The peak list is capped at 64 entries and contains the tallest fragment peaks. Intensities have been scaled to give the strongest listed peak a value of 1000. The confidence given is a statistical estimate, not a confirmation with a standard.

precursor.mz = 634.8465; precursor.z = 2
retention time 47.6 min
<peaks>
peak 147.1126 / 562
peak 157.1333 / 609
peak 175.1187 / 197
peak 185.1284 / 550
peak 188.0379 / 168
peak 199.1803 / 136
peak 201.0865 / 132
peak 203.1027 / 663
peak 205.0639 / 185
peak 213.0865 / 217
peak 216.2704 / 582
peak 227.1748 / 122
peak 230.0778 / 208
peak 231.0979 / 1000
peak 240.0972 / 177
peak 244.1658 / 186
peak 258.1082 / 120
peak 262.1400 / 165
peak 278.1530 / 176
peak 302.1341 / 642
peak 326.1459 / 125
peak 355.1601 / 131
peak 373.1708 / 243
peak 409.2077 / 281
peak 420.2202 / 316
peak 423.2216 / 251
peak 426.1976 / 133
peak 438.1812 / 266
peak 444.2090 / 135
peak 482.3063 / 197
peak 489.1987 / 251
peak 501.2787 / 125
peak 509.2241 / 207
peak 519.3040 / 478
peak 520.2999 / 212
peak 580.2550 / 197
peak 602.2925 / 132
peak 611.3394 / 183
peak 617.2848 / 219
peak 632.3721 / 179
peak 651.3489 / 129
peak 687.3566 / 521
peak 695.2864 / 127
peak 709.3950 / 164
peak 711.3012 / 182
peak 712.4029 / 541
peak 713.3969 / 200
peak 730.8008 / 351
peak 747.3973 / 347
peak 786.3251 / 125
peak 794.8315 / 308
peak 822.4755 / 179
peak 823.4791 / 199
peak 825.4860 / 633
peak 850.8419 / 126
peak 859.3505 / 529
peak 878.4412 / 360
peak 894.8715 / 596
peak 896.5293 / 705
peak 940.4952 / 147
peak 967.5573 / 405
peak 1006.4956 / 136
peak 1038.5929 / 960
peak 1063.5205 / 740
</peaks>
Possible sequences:
- TEAAAITEHVVK: secure
Cleavages seen: 7 of 11 | Organism: Bos taurus | Measured neutral mass: 1267.678 Da | Residues the ladder does not order: T1-E2, T7-E8, H9-V11
Labelled peaks:
y1: 147.11
a2: 203.10
b2-H2O: 213.09
b2: 231.10
b3: 302.13
b4-H2O: 355.16
b4: 373.17
b5-H2O: 426.20
b5: 444.21
y4: 482.31
y6: 712.40
y7: 825.49
y8: 896.53
y9: 967.56
y10: 1038.59

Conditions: Source species: Bos taurus. Sample conditions: material: testes parenchyma. Protease: trypsin. Spectra were recorded on Q Exactive using HCD fragmentation.